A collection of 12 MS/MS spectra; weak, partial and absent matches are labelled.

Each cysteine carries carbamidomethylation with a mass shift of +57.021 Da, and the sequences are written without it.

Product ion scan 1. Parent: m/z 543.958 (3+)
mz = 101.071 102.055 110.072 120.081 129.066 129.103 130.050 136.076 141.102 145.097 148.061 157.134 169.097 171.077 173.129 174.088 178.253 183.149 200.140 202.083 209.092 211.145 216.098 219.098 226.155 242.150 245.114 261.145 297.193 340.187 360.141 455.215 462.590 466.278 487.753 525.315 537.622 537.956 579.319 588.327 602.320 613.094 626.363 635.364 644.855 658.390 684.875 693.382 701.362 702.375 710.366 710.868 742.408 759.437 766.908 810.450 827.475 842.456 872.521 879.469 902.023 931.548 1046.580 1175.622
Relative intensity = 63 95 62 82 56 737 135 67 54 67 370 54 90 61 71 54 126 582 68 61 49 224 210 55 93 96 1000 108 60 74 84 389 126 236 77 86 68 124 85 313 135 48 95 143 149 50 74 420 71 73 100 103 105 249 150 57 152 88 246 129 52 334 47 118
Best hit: PIEDPAKHRILDPE
Est. probability: 0.99
Modified residues: none
Molecular formula: C72H116N20O23
Source protein: pre-rRNA 2'-O-ribose RNA methyltransferase FTSJ3 (FTSJ3, Q8IY81)
Assignments:
102.055	Imm-E
110.072	Imm-H
130.050	y1-18
141.102	PA-28 internal
148.061	y1
169.097	PA internal
183.149	a2
200.140	AK internal
211.145	b2
245.114	y2
297.193	PAK internal
340.187	b3
360.141	y3
455.215	b4
537.956	precursor-18^3+
588.327	y10^2+
684.875	b12-17^2+
693.382	b12^2+
701.362	y12-18^2+
710.366	y12^2+
710.868	y12^2+ isotope
742.408	y6
766.908	y13^2+
879.469	y7

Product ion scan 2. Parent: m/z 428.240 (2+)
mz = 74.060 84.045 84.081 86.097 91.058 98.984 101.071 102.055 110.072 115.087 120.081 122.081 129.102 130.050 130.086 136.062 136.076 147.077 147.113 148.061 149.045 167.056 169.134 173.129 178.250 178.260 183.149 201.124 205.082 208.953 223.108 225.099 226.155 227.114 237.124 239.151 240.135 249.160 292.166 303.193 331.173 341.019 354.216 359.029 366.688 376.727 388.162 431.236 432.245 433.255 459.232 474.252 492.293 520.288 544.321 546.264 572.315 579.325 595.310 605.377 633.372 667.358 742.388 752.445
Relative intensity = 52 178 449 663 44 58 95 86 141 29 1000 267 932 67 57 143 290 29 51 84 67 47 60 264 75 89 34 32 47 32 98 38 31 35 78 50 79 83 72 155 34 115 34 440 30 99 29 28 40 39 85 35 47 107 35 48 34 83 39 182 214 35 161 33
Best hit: LYRSLFG
Est. probability: 0.80
Assignments:
86.097	Imm-L/I
120.081	Imm-F
136.076	Imm-Y
223.108	y2
249.160	a2
433.255	b3
492.293	a4
520.288	b4
579.325	y5
605.377	a5
633.372	b5
742.388	y6

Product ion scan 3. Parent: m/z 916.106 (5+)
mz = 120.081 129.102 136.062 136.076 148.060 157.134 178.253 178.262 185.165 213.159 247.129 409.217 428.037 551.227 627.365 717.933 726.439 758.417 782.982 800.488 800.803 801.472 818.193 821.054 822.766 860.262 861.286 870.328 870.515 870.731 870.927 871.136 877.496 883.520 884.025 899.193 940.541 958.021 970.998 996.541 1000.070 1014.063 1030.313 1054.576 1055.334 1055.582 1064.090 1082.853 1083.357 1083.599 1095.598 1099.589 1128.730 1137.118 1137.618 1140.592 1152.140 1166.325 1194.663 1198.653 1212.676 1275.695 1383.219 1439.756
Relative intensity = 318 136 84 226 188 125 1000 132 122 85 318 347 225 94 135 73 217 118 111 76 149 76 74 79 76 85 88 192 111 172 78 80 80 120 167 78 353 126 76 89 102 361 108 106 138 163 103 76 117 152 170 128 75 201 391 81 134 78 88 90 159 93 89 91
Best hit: AITQIRAKGLQTAVLSNNFYLPN(deam)QKSFLPLDRKQFDVIVE
Est. probability: 0.25
Competing matches: AITQIRAKGLQTAVLSNNFYLPNQKSFLPLDRKQFDVIVE with an M+1 precursor (confidence 0.10)
The extra dalton could be deamidation or an isotope peak.
Assignments, taking the likeliest candidate:
120.081	Imm-F
136.076	Imm-Y
148.060	y1
157.134	a2
247.129	y2
627.365	b18^3+
717.933	b14-17^2+
726.439	b14^2+
782.982	b15^2+
883.520	b17^2+
884.025	b17^2+ isotope
940.541	b18^2+
1014.063	b19^2+
1095.598	b20^2+
1137.618	y19^2+
1152.140	b21^2+
1275.695	y21^2+

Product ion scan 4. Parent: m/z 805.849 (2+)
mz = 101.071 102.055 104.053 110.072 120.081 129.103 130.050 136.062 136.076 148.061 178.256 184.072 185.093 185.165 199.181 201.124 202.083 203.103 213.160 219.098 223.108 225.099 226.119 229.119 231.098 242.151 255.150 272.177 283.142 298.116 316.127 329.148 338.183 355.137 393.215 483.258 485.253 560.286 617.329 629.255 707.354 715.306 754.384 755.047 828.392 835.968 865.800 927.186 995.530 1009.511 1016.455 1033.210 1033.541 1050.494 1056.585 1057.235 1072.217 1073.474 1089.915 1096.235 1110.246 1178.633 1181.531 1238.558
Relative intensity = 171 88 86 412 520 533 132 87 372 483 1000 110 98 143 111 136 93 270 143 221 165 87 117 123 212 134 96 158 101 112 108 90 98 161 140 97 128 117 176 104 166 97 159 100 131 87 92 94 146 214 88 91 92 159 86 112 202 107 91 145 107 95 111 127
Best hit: GSGGGGGMDDIFSHIFG
Est. probability: 0.99
Modified residues: none
Molecular formula: C69H99N19O24S
Source protein: DnaJ homolog subfamily A member 2 (DNAJA2, O60884)
Assignments:
104.053	Imm-M
110.072	Imm-H
120.081	Imm-F
184.072	b3-18
202.083	b3
223.108	y2
298.116	b5-18
316.127	b5
338.183	SHI internal
355.137	b6-18
485.253	IFSH internal
560.286	y5
629.255	b14-18^2+
707.354	y6
1050.494	y9
1181.531	y10
1238.558	y11

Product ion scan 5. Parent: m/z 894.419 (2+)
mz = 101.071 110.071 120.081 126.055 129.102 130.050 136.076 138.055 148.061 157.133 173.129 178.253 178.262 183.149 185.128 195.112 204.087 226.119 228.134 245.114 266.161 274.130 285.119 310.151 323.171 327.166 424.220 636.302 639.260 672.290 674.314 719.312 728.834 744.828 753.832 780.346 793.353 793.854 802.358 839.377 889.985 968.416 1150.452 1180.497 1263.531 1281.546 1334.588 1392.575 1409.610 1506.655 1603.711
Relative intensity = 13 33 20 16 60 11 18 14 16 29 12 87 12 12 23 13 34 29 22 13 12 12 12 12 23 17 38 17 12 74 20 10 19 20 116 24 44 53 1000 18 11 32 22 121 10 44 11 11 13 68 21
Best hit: ALPPQTPDESLGPSDLE with a sodium ion in place of a proton (+21.982 Da); the site is not settled
Est. probability: 0.90
Source protein: RNA cytidine acetyltransferase (NAT10, Q9H0A0)
Assignments:
101.071	Imm-Q
130.050	y1-18
148.061	y1
157.133	a2
185.128	b2
639.260	y6
839.377	y8
968.416	y9
1180.497	y11
1263.531	y12-18
1281.546	y12
1392.575	y13-17
1409.610	y13
1506.655	y14
1603.711	y15

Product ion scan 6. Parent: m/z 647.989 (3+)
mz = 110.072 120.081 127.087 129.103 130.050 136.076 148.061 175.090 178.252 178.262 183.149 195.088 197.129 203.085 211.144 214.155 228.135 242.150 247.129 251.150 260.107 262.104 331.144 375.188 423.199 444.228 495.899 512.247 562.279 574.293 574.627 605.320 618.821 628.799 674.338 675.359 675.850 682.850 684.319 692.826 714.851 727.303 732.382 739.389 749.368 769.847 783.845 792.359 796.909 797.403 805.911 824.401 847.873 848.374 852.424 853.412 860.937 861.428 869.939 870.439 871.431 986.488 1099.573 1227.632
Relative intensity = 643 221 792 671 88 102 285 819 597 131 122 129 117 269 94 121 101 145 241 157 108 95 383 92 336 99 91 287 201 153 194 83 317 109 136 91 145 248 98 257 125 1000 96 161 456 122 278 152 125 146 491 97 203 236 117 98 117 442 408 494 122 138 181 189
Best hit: AMQLLQDRDTGTVHLNE with an M+1 precursor
Est. probability: 0.99
Modified residues: none
Molecular formula: C80H133N25O29S
Source protein: Pre-rRNA-processing protein TSR1 homolog (TSR1, Q2NL82)
Assignments:
110.072	Imm-H
130.050	y1-18
148.061	y1
175.090	a2
203.085	b2
214.155	QL-28 internal
228.135	LN internal
242.150	QL internal
251.150	HL internal
260.107	MQ internal
262.104	y2
331.144	b3
375.188	y3
444.228	b4
512.247	y4
562.279	y10-18^2+
628.799	y11^2+
684.319	y12-17^2+
692.826	y12^2+
749.368	y13^2+
796.909	y14-18^2+
797.403	y14-17^2+
805.911	y14^2+
852.424	y8-18
853.412	y8-17
860.937	y15-18^2+
861.428	y15-17^2+
869.939	y15^2+
870.439	y8

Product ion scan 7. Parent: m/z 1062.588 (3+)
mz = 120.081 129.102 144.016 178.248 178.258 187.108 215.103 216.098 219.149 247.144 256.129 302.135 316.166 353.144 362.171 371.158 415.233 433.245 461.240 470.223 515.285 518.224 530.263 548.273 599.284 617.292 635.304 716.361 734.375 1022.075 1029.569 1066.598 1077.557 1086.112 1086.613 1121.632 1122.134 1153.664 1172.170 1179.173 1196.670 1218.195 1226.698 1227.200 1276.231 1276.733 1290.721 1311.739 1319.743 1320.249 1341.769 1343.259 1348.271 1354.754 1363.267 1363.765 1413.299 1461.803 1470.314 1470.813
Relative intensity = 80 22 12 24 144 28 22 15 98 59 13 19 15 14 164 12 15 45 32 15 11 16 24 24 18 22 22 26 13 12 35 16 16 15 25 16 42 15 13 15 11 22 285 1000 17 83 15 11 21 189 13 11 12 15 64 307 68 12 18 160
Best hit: FVDVSSVPLAIGLTGQRVLGVPIIVQASQAE, carrying a sodium ion in place of a proton (+21.982 Da) at an undetermined site
Est. probability: 0.40
Assignments:
120.081	Imm-F
219.149	a2
247.144	b2
302.135	DVS internal
362.171	b3
433.245	a4
461.240	b4
530.263	b5-18
548.273	b5
617.292	b6-18
635.304	b6
716.361	b7-18
734.375	b7
1029.569	y20^2+
1077.557	y10
1086.112	y21^2+
1086.613	y21^2+ isotope
1121.632	y22^2+
1218.195	y24-17^2+
1226.698	y24^2+
1276.231	y25^2+
1319.743	y26^2+
1354.754	y27-17^2+
1363.267	y27^2+
1461.803	y29-17^2+
1470.314	y29^2+

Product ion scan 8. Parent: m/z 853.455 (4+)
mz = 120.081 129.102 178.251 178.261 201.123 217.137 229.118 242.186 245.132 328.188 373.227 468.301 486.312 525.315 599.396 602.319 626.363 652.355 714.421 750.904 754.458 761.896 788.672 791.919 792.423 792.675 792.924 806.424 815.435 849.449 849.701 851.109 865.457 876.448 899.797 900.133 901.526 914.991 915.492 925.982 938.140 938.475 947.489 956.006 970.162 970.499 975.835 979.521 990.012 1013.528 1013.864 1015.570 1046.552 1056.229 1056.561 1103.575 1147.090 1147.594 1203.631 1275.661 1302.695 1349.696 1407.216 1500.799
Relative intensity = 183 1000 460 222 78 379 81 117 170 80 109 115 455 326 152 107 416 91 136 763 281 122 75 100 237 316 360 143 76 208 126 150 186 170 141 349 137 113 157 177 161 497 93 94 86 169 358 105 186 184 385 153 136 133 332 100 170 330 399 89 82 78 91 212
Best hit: no peptide assigned

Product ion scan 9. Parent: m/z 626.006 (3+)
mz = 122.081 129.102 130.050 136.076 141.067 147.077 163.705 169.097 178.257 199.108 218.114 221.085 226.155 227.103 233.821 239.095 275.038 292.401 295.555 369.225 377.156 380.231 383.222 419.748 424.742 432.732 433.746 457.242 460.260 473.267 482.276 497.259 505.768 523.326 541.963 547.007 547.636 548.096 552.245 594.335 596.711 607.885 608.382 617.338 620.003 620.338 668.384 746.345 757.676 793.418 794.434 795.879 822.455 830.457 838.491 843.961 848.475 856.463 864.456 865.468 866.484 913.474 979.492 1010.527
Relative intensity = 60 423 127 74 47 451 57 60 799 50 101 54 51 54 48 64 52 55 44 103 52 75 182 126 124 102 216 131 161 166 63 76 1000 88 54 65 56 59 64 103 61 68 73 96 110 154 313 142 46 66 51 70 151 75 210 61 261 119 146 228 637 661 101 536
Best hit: SPRKGAAPTPPGKTGPSAAQ
Est. probability: 0.90
Modified residues: none
Molecular formula: C80H134N26O26
Source protein: Treacle protein (TCOF1, Q13428)
Assignments:
130.050	y1-17
147.077	y1
169.097	AP internal
199.108	PT internal
218.114	y2
380.231	PPGK internal
383.222	b8^2+
424.742	b9-18^2+
433.746	b9^2+
457.242	y10^2+
473.267	b10-18^2+
482.276	b10^2+
497.259	y11-17^2+
505.768	y11^2+
620.003	precursor-18^3+
620.338	precursor-18^3+ isotope
668.384	b7
794.434	b17^2+
838.491	a9
848.475	b9-18
856.463	b19-18^2+
865.468	b19^2+
866.484	b9
913.474	y10
1010.527	y11

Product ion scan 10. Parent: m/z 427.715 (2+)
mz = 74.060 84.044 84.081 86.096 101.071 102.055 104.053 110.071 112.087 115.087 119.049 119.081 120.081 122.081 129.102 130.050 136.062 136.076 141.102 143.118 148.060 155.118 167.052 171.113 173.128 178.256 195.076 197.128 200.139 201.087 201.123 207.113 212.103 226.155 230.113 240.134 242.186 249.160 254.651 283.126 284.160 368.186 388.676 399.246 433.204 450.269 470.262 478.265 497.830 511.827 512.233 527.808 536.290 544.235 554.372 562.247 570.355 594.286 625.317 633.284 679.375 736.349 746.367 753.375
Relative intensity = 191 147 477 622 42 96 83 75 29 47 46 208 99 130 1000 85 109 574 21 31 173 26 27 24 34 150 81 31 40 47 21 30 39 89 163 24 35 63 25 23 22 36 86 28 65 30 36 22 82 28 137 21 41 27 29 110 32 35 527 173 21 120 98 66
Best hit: TQITQIE plus a sodium ion in place of a proton (+21.982 Da), site not determined
Est. probability: 0.70
Assignments:
74.060	a1
84.044	Imm-Q-17
86.096	Imm-L/I
101.071	Imm-Q
212.103	b2-18
230.113	b2
283.126	y2
512.233	y4
625.317	y5
736.349	y6-17
753.375	y6

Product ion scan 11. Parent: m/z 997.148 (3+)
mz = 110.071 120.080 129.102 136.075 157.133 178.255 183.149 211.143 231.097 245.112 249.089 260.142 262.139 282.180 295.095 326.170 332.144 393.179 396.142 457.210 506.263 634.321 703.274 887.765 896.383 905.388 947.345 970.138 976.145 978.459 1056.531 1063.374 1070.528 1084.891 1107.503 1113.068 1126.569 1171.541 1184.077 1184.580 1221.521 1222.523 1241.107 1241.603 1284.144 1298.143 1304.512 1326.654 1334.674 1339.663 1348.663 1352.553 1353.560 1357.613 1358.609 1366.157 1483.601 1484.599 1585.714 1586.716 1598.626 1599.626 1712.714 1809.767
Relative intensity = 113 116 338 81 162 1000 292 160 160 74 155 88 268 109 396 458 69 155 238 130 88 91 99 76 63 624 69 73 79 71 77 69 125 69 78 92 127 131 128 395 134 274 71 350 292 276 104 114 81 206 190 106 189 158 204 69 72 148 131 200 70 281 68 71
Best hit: MEQNLRQGVDADIN(deam)GLRQVLDNLTM(ox)E
Est. probability: 0.85
Modified residues: deamidation on N14 and oxidation on M25
Molecular formula: C122H205N37O46S2
Source protein: Keratin, type I cytoskeletal 9 (KRT9, P35527)
Assignments:
231.097	y2-64
295.095	y2
332.144	y3-64
396.142	y3
1056.531	b9
1126.569	b20^2+
1171.541	b10
1184.077	b21^2+
1241.107	b22^2+
1339.663	b24-17^2+
1357.613	b12
1358.609	b12 isotope
1585.714	b14
1586.716	b14 isotope

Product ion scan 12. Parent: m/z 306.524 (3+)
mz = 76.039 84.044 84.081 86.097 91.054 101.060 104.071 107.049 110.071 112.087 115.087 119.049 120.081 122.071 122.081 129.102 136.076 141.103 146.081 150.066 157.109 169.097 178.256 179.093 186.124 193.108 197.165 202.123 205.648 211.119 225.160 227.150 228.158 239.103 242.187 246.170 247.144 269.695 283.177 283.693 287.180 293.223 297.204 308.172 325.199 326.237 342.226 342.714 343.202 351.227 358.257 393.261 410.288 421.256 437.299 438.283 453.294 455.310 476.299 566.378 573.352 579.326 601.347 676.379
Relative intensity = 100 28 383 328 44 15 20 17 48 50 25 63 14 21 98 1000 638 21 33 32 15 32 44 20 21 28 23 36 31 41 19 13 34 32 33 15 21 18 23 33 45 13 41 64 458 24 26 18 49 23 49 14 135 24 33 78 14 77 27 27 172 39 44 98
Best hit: LKPARIYG
Est. probability: 0.85
Modified residues: none
Molecular formula: C43H72N12O10
Source protein: ATP synthase F(1) complex subunit gamma, mitochondrial (ATP5F1C, P36542)
Assignments:
76.039	y1
84.081	Imm-K-17
86.097	Imm-L/I
112.087	Imm-R-17
136.076	Imm-Y
225.160	b2-17
239.103	y2
242.187	b2
283.693	b5^2+
325.199	PAR internal
438.283	PARI internal
453.294	KPAR internal
566.378	b5
579.326	y5
601.347	PARIY internal
676.379	y6

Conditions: Source organism: Homo sapiens. HA/SBP-tagged ACAD10 affinity-purified from HepG2 lysate with anti-HA or streptavidin beads; S-Trap digestion with trypsin/LysC; nano-LC reversed-phase C18 gradient; Orbitrap Fusion Lumos DDA with HCD, Orbitrap MS1/MS2; Proteome Discoverer Sequest search. Experimental condition: material: cell lysate affinity pull-down; extract: anti-HA pull-down. Instrument: Orbitrap Fusion Lumos, HCD.